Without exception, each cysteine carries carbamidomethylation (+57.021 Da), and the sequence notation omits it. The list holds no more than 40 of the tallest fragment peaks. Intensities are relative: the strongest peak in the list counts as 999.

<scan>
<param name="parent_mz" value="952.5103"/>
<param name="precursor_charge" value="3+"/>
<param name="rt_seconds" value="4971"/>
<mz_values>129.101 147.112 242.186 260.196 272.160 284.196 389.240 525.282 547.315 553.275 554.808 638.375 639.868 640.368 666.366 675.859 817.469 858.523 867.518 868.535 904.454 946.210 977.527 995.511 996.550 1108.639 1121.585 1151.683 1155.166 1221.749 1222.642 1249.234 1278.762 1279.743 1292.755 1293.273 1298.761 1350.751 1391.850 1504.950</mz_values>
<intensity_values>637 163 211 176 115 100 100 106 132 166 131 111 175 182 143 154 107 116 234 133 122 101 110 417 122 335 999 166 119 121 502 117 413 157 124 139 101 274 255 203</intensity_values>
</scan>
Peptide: SALSGHLETVILGLLKTPAQYDASELK as its M+1 isotope (prob. 70%); SALSGHLETVILGLLKTPAQ(+0.98)YDASELK (prob. 20%)
Either deamidation, or the instrument picked a heavier isotope.
Peak annotations for the first candidate:
m/z 129.10: y1-H2O+
m/z 147.11: y1+
m/z 242.19: y2-H2O+
m/z 260.20: y2+
m/z 272.16: b3+
m/z 284.20: int(ILG)
m/z 389.24: y3+
m/z 525.28: a6+
m/z 547.32: y5+
m/z 553.28: b6+
m/z 554.81: b11++
m/z 639.87: b13++
m/z 640.37: b13++ iso1
m/z 666.37: b7+
m/z 675.86: y12++
m/z 858.52: b17-H2O++
m/z 867.52: b17++
m/z 946.21: precursor-H2O+++
m/z 977.53: b10-H2O+
m/z 995.51: b10+

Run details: The sample is from Homo sapiens. The protease here was trypsin. Acquired with HCD fragmentation.